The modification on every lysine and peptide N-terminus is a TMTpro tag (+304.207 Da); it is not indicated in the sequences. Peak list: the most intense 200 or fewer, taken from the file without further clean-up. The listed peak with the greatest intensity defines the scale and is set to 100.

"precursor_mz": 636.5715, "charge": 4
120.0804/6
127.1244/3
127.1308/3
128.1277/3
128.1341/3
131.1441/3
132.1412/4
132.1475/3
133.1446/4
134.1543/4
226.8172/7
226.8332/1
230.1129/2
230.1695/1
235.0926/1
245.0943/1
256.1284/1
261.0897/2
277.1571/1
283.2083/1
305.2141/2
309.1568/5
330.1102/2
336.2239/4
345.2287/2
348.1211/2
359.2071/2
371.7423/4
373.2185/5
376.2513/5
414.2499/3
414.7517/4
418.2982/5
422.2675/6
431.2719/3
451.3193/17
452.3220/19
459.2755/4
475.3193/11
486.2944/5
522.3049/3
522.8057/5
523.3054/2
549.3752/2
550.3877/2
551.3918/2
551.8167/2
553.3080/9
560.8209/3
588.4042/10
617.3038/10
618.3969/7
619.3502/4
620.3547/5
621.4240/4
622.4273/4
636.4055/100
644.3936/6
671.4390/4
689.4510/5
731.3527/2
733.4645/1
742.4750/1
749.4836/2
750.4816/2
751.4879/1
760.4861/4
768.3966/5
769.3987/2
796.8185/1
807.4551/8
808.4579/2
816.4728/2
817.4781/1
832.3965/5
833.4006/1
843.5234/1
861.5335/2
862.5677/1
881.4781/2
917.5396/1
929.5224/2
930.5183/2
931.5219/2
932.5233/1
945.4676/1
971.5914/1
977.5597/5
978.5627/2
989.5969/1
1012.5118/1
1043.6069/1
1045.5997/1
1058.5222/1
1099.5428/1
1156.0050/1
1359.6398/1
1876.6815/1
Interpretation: AVITATQMMESMITNPM(ox)PTR 99%
Modifications: oxidation on M17; Elemental formula: C100[13C]7H184N26[15N]2O34S4; Precursor mass error: -0.8 ppm; Share of listed intensity explained: 30%; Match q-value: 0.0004
Assigned peaks: 127.1244 (reporter ion), 127.1308 (reporter ion), 128.1277 (reporter ion), 128.1341 (reporter ion), 131.1441 (reporter ion), 132.1412 (reporter ion), 132.1475 (reporter ion), 133.1446 (reporter ion), 134.1543 (reporter ion), 277.1571 (y5-64^2+), 305.2141 (tag ion), 309.1568 (y5^2+), 330.1102 (internal MES-18), 348.1211 (internal MES), 373.2185 (y3), 376.2513 (b1), 475.3193 (b2), 553.3080 (y5-64), 588.4042 (b3), 617.3038 (y5), 671.4390 (b4-18), 689.4510 (b4), 731.3527 (y6), 742.4750 (b5-18), 760.4861 (b5), 768.3966 (y7-64), 769.3987 (y7-64 isotope), 832.3965 (y7), 833.4006 (y7 isotope), 843.5234 (b6-18), 861.5335 (b6), 881.4781 (y8-64), 971.5914 (b7-18), 989.5969 (b7), 1359.6398 (y12-64)
Likely co-fragmented peptide: AWGPVNLLQGLK (3+, m/z 635.39): 451.3193 (y1), 619.3502 (b3), 621.4240 (y3), 749.4836 (y4), 862.5677 (y5)

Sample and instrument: Digested with trypsin. Acquisition instrument: Orbitrap Fusion Lumos.